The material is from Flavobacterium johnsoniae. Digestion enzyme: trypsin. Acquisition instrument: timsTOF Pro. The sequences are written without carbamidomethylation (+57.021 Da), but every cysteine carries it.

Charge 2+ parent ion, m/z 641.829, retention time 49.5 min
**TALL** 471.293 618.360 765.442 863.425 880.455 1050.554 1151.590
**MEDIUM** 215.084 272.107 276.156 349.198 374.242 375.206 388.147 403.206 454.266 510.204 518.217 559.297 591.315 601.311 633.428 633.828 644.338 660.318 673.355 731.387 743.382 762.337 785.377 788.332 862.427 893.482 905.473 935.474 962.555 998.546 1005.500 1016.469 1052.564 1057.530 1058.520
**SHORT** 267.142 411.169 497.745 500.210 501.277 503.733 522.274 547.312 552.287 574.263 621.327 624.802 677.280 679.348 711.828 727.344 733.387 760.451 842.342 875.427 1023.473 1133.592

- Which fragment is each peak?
  374.24 -> y3; 471.29 -> y4; 618.36 -> y5; 765.44 -> y6; 880.46 -> y7; 1050.55 -> y9; 1151.59 -> y10; 403.21 -> b4; 1023.47 -> b9; 454.27 -> y4-NH3; 863.43 -> y7-NH3; 1133.59 -> y10-H2O; 215.08 -> b2-H2O; 272.11 -> b3-H2O; 500.21 -> b5-H2O; 375.21 -> a4

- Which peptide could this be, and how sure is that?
  MTGIDFFPNLK (high, 99%)